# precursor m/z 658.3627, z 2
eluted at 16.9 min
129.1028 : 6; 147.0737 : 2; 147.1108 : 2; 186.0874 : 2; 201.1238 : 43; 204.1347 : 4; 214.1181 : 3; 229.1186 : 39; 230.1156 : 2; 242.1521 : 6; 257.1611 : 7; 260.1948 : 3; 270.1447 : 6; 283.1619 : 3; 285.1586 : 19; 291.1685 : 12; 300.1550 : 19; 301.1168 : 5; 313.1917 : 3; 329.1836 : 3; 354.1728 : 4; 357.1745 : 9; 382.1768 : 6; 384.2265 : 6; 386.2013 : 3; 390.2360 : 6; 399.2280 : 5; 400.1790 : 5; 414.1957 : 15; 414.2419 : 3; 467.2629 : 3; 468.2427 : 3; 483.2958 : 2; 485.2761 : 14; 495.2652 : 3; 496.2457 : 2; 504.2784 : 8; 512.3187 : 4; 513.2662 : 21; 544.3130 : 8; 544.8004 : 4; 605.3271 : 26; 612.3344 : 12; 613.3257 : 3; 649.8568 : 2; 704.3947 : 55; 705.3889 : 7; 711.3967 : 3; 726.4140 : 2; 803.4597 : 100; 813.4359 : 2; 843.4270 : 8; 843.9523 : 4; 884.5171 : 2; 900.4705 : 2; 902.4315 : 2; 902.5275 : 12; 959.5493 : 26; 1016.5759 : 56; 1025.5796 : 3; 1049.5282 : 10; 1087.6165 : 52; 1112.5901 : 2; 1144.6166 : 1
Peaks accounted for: 147.1108 [y1]; 204.1347 [y2]; 291.1685 [y3]; 390.2360 [y4]; 504.2784 [y5]; 605.3271 [y6]; 704.3947 [y7]; 803.4597 [y8]; 902.5275 [y9]; 959.5493 [y10]; 1016.5759 [y11]; 1087.6165 [y12]; 544.3130 [y12++]; 229.1186 [b2]; 300.1550 [b3]; 357.1745 [b4]; 414.1957 [b5]; 513.2662 [b6]; 612.3344 [b7]; 711.3967 [b8]; 1025.5796 [b11]; 1112.5901 [b12]; 129.1028 [y1-H2O]; 884.5171 [y9-H2O]; 495.2652 [b6-H2O]; 201.1238 [a2]; 329.1836 [a4]; 386.2013 [a5]; 649.8568 [p-NH3++]; 186.0874 [AGG internal]; 214.1181 [NV internal]; 242.1521 [IAG internal]
Shortlist: {"DIAGGVVVTNVSGK": "firm"}
Calculated monoisotopic mass: 1314.7143 Da; Explained intensity: 79%; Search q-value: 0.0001; Measured neutral mass: 1314.711 Da

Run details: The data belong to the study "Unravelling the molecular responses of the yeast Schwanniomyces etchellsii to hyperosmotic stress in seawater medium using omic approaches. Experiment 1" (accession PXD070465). Sample conditions: organism: Schwanniomyces etchellsii; strain: CECT 11406; material: yeast cells. Digestion enzyme: trypsin. Acquired on TripleTOF 6600+.